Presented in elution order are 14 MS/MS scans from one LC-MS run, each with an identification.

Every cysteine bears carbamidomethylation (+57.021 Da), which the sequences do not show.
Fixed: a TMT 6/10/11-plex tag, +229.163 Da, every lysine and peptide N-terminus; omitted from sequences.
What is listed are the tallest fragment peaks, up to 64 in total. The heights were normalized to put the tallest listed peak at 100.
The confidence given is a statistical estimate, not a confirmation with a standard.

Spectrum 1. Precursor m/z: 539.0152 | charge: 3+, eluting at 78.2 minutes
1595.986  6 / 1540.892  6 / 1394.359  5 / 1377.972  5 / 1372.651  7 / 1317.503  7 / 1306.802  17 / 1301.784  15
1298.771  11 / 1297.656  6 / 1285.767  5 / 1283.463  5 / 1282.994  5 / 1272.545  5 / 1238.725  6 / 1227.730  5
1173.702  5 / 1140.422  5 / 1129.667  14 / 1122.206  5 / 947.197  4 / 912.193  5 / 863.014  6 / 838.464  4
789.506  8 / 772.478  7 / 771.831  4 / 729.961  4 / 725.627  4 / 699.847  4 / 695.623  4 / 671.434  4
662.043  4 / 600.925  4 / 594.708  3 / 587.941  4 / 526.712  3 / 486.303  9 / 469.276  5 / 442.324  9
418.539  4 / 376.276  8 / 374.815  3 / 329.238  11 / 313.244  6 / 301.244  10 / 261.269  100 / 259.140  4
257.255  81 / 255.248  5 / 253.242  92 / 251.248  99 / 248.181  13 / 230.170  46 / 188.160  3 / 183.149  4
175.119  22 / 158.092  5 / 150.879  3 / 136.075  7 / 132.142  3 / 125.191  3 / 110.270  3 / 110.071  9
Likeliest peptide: VLTQTKPITR
Probability: 0.90
Other possibilities: n/a
PTMs: only the fixed ones | Error: +0.2 ppm
Annotated peaks:
  158.092 y1-NH3
  175.119 y1
  230.170 tag ion
  259.140 y2-NH3
  301.244 a1
  329.238 b1
  442.324 b2
  469.276 y4-NH3
  486.303 y4
  671.434 b4
  772.478 b5
  1173.702 y8

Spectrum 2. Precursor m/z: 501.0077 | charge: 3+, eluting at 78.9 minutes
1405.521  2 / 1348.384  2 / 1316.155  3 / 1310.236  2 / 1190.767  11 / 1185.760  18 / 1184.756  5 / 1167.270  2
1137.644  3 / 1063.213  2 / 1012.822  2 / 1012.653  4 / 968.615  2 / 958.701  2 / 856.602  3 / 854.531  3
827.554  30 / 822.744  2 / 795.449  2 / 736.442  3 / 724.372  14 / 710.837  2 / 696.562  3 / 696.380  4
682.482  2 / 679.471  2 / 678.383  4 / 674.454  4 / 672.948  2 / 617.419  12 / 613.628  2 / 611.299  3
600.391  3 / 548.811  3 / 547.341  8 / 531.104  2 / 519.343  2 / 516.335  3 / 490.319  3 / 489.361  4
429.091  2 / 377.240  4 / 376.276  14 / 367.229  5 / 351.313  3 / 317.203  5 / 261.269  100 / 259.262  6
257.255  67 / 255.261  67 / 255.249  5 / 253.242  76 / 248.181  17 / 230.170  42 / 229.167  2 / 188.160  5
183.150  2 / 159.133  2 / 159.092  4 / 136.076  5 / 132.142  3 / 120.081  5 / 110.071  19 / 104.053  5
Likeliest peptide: SKPIQIK
Probability: 0.90
Other possibilities: n/a
PTMs: only the fixed ones | Error: +0.3 ppm
Annotated peaks:
  230.170 tag ion
  317.203 b1
  376.276 y1
  489.361 y2
  600.391 y3-NH3
  617.419 y3
  827.554 y5
  1012.653 b5

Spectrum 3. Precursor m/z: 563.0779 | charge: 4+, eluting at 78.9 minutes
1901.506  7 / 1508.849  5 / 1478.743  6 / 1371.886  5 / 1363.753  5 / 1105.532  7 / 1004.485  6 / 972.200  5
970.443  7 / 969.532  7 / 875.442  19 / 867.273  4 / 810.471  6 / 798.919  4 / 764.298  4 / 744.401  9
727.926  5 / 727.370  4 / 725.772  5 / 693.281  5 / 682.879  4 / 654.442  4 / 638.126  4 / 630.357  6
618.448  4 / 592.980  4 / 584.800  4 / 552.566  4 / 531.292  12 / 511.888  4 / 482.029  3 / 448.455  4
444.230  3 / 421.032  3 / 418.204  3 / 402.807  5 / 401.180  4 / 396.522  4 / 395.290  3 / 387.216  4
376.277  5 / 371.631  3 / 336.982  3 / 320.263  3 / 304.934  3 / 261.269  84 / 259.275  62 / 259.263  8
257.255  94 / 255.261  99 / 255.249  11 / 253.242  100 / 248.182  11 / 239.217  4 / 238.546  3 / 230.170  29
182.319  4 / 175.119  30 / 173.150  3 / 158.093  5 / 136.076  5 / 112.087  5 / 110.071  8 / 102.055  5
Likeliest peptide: AKEKTEMNVLNER
Probability: 0.90
Other possibilities: n/a
PTMs: only the fixed ones | Error: +0.3 ppm
Annotated peaks:
  102.055 E immonium
  112.087 R-NH3 immonium
  158.093 y1-NH3
  175.119 y1
  230.170 tag ion
  401.180 y3-NH3
  418.204 y3
  531.292 y4
  630.357 y5
  727.370 y6-NH3
  744.401 y6
  810.471 b8++
  875.442 y7
  1004.485 y8
  1105.532 y9

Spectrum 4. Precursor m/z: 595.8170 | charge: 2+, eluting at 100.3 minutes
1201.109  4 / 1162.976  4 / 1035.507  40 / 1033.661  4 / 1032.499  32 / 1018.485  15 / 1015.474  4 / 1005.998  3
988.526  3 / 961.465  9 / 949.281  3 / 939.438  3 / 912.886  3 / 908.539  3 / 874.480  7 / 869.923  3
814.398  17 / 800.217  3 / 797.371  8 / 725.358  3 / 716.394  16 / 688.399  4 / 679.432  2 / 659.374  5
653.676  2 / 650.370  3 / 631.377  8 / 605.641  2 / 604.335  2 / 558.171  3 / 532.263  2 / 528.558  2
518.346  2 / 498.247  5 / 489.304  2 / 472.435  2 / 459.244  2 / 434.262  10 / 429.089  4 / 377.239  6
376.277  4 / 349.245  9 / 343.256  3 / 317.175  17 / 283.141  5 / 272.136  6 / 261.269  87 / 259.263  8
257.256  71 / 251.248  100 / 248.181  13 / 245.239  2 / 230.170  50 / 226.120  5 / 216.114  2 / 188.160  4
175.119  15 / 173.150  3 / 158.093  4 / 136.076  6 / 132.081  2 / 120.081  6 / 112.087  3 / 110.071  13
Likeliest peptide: FGPQGWNR
Probability: 0.90
Other possibilities: n/a
PTMs: only the fixed ones | Error: -0.1 ppm
Annotated peaks:
  112.087 R-NH3 immonium
  120.081 F immonium
  158.093 y1-NH3
  175.119 y1
  230.170 tag ion
  272.136 y2-NH3
  349.245 a1
  377.239 b1
  434.262 b2
  532.263 y4
  631.377 a4
  659.374 b4
  688.399 a5
  716.394 b5
  797.371 y7-NH3
  814.398 y7

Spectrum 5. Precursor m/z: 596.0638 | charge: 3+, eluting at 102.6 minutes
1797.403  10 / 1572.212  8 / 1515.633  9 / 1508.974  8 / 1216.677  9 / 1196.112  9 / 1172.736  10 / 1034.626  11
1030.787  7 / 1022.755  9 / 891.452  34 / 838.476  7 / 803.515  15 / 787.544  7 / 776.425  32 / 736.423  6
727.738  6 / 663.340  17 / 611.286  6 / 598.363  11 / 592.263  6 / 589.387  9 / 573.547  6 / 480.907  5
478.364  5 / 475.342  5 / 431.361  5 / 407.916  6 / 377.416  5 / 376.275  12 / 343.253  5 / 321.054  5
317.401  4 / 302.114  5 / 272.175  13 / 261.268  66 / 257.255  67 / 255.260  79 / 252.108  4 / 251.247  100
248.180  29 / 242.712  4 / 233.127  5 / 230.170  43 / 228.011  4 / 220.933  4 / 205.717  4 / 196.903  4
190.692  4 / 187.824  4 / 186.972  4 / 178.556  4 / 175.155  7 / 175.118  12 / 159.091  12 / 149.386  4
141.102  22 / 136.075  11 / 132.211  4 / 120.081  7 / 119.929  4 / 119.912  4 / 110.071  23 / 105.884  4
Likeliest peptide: KVTPVTLNVK
Probability: 0.90
Other possibilities: n/a
PTMs: only the fixed ones | Error: -0.0 ppm
Annotated peaks:
  230.170 tag ion
  376.275 y1
  475.342 y2
  589.387 y3
  787.544 b3
  803.515 y5

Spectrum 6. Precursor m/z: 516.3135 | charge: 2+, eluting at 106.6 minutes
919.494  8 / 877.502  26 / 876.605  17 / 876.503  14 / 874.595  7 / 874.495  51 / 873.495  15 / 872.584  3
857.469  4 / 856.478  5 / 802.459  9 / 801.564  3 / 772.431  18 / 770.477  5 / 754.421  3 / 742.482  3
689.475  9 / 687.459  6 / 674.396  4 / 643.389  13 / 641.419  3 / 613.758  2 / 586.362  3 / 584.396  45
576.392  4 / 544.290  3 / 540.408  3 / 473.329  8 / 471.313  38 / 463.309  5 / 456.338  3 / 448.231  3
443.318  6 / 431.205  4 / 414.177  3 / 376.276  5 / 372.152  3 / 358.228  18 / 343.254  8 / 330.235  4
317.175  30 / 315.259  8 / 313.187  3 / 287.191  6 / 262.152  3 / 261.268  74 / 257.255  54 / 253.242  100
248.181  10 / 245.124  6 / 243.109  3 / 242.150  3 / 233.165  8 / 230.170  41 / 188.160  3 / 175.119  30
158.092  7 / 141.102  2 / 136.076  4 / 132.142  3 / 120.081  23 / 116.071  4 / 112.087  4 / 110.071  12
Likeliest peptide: GAILWSR
Probability: 0.99
Other possibilities: n/a
PTMs: only the fixed ones | Error: -0.2 ppm
Annotated peaks:
  112.087 R-NH3 immonium
  158.092 y1-NH3
  175.119 y1
  230.170 tag ion
  245.124 y2-NH3
  262.152 y2
  287.191 b1
  330.235 a2
  358.228 b2
  431.205 y3-NH3
  443.318 a3
  448.231 y3
  471.313 b3
  544.290 y4-NH3
  584.396 b4
  674.396 y5
  742.482 a5
  770.477 b5

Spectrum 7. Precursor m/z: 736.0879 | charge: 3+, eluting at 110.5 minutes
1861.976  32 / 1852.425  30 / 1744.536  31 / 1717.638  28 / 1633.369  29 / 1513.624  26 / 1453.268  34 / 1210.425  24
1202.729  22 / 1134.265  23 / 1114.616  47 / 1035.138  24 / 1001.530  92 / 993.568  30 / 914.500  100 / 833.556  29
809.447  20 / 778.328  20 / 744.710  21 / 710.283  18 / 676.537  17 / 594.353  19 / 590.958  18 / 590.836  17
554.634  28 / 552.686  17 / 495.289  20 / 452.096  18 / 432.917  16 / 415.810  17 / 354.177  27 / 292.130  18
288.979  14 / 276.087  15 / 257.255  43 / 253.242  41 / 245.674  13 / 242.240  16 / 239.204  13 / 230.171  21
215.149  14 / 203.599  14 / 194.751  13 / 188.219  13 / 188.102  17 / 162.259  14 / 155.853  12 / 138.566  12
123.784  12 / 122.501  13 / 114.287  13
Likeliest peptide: HQVNTLAVISPAGQVSSIR
Probability: 0.90
Other possibilities: n/a
PTMs: only the fixed ones | Error: -0.6 ppm
Annotated peaks:
  230.171 tag ion
  354.177 int(PAGQ)
  495.289 b2
  594.353 b3
  809.447 b5
  914.500 y9
  993.568 b7
  1001.530 y10
  1114.616 y11

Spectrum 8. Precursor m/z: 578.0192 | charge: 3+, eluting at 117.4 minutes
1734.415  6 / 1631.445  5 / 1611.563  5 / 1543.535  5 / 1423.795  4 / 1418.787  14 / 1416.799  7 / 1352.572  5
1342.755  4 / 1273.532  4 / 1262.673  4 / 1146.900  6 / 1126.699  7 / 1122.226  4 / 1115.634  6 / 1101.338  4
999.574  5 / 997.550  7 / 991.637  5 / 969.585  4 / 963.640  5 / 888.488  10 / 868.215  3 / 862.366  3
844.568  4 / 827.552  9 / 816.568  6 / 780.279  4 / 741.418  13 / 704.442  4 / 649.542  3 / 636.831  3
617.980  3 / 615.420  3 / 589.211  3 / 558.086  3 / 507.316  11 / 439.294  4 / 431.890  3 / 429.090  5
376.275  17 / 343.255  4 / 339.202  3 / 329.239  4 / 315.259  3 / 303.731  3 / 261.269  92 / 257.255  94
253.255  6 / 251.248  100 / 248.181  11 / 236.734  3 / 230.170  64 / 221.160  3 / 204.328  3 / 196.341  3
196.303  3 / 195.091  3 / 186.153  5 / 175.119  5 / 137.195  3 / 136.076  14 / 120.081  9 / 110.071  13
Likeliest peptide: KGSIFYAMK
Probability: 0.90
Other possibilities: n/a
PTMs: only the fixed ones | Error: -0.2 ppm
Annotated peaks:
  120.081 F immonium
  136.076 Y immonium
  230.170 tag ion
  376.275 y1
  507.316 y2
  741.418 y4
  816.568 a4
  844.568 b4
  888.488 y5
  963.640 a5
  991.637 b5

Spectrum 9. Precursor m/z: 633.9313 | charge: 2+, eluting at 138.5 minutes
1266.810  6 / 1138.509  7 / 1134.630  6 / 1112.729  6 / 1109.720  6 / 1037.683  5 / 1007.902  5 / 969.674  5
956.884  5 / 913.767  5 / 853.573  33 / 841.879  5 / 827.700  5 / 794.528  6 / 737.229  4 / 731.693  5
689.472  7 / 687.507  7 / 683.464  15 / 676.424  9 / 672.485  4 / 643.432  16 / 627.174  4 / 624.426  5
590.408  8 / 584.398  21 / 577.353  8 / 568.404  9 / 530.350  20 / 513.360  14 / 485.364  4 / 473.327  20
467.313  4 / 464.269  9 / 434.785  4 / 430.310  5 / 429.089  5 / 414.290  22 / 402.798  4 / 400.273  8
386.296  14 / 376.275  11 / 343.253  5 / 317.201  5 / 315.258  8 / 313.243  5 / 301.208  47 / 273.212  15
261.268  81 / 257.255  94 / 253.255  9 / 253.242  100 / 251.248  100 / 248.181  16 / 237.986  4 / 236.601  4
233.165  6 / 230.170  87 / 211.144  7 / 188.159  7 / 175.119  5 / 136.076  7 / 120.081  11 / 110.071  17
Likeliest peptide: AIPLLGPK
Probability: 0.98
Other possibilities: n/a
PTMs: only the fixed ones | Error: +0.3 ppm
Annotated peaks:
  230.170 tag ion
  273.212 a1
  301.208 b1
  376.275 y1
  386.296 a2
  414.290 b2
  473.327 y2
  530.350 y3
  624.426 b4
  643.432 y4
  794.528 b6
  853.573 y6

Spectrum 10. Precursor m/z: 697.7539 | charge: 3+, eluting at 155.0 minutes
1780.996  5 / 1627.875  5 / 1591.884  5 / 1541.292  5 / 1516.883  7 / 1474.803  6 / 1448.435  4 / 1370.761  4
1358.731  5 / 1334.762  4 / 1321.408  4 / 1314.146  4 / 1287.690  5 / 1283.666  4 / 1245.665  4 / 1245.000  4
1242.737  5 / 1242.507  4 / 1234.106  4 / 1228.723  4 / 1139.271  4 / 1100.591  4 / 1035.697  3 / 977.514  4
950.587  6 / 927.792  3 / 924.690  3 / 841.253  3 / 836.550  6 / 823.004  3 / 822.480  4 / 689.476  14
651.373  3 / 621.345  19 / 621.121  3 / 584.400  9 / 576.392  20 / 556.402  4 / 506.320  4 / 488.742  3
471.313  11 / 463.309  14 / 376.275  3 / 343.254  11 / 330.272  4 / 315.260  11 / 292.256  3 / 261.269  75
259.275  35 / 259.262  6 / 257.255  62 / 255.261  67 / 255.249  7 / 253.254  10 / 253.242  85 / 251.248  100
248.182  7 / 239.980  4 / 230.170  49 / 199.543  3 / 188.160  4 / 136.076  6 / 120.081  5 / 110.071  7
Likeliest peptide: IYDKYNFLISK
Probability: 0.90
Other possibilities: n/a
PTMs: only the fixed ones | Error: +0.7 ppm
Annotated peaks:
  120.081 F immonium
  136.076 Y immonium
  230.170 tag ion
  315.260 a1
  343.254 b1
  376.275 y1
  463.309 y2
  506.320 b2
  576.392 y3
  621.345 b3
  689.476 y4
  836.550 y5
  950.587 y6

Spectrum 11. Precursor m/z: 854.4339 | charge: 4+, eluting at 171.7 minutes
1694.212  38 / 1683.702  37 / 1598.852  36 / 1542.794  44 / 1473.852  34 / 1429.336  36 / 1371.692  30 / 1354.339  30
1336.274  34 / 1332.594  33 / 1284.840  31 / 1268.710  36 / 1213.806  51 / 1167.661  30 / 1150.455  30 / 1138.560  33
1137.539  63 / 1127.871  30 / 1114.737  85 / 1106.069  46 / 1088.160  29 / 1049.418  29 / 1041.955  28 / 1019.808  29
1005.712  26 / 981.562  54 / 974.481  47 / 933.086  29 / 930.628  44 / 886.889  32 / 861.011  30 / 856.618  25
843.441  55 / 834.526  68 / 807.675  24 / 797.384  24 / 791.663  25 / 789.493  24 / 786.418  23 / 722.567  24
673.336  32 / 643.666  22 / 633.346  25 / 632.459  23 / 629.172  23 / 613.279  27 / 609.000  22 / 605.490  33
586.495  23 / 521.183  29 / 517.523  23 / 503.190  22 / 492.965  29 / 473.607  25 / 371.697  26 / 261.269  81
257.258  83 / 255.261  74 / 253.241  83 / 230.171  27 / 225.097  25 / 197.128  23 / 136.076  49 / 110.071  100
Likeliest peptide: ADQEIGMYSHDNIICGITSVAFSKSGR
Probability: 0.90
Other possibilities: n/a
PTMs: only the fixed ones | Error: -1.4 ppm
Annotated peaks:
  110.071 H immonium
  136.076 Y immonium
  230.171 tag ion
  503.190 int(YSHD)
  609.000 y15+++
  673.336 b4
  786.418 b5
  843.441 b6
  974.481 b7
  981.562 y7
  1137.539 b8
  1167.661 y9
  1268.710 y10
  1371.692 y23++
  1598.852 y13

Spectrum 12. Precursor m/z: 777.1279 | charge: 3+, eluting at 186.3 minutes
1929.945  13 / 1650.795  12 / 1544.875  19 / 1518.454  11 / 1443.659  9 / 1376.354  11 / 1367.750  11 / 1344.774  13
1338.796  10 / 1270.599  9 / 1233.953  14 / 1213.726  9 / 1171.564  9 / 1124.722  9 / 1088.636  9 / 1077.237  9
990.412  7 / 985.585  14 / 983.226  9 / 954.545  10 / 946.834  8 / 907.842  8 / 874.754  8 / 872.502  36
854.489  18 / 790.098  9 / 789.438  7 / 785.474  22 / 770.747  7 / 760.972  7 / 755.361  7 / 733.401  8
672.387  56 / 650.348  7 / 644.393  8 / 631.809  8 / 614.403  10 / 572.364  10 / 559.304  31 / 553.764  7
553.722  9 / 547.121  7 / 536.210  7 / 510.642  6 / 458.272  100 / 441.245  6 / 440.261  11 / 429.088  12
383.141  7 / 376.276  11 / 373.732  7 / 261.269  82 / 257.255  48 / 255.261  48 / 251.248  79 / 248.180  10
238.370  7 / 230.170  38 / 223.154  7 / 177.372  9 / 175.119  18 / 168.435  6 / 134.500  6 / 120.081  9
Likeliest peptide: GGTNIISLMAIVKDPVSR
Probability: 0.90
Other possibilities: n/a
PTMs: only the fixed ones | Error: +0.6 ppm
Annotated peaks:
  175.119 y1
  230.170 tag ion
  440.261 y4-H2O
  441.245 y4-NH3
  458.272 y4
  559.304 b4
  572.364 int(VKD)
  644.393 a5
  672.387 b5
  785.474 b6
  854.489 b7-H2O
  872.502 b7
  985.585 b8
  1344.774 y10

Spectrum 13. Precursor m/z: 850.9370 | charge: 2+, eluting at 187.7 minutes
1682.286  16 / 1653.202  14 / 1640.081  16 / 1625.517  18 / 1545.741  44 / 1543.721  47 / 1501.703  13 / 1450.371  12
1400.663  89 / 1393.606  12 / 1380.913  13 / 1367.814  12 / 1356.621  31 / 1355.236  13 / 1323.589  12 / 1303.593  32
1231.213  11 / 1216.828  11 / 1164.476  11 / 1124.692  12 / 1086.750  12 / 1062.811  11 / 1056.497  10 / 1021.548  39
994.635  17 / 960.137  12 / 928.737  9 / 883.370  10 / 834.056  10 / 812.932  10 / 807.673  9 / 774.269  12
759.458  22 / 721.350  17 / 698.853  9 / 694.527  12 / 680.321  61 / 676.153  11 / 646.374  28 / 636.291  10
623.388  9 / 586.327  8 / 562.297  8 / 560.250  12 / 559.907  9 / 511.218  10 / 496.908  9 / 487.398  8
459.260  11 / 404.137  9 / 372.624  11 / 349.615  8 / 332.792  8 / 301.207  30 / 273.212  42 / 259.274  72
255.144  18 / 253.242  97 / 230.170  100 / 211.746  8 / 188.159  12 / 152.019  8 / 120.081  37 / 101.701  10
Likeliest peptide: APTFLFDFCTPR
Probability: 0.90
Other possibilities: n/a
PTMs: only the fixed ones | Error: -0.0 ppm
Annotated peaks:
  120.081 F immonium
  230.170 tag ion
  255.144 y2-NH3
  273.212 a1
  301.207 b1
  459.260 int(PTFL)
  646.374 b4
  680.321 y5
  721.350 int(PTFLFD)
  759.458 b5
  1021.548 b7
  1400.663 y11

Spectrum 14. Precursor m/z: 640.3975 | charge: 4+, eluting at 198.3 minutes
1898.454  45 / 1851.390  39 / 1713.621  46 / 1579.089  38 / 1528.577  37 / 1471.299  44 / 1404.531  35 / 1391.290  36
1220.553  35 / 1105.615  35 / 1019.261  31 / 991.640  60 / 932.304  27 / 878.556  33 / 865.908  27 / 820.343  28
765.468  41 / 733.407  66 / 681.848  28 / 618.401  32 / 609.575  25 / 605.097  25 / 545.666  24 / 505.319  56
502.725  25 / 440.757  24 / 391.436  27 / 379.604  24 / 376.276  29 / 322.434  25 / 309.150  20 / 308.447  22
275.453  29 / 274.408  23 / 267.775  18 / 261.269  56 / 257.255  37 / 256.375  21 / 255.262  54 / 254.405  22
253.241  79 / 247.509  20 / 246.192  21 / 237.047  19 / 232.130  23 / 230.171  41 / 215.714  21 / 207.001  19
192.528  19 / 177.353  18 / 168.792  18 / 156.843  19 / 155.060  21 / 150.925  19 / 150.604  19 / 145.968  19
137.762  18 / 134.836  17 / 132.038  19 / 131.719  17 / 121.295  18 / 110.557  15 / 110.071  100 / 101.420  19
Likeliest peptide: IFGGEIKNHILLFLEK
Probability: 0.90
Other possibilities: n/a
PTMs: only the fixed ones | Error: +0.2 ppm
Annotated peaks:
  110.071 H immonium
  230.171 tag ion
  376.276 y1
  505.319 y2
  618.401 y3
  733.407 b5
  765.468 y4
  878.556 y5
  991.640 y6

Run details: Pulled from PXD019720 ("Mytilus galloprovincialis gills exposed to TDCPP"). Derived from Mytilus galloprovincialis. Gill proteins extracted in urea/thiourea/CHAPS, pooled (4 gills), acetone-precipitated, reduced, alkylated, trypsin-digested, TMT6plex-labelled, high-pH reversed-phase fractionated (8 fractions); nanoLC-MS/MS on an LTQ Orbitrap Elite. The sample: run type: fraction series; material: gills; mixed conditions: control, solvent control (acetone) and TDCPP 10 µg/L at 7 and 28 days; extract: high pH reversed-phase peptide fraction; fraction: fraction 8. The protease here was trypsin. Spectrometer: LTQ Orbitrap Elite.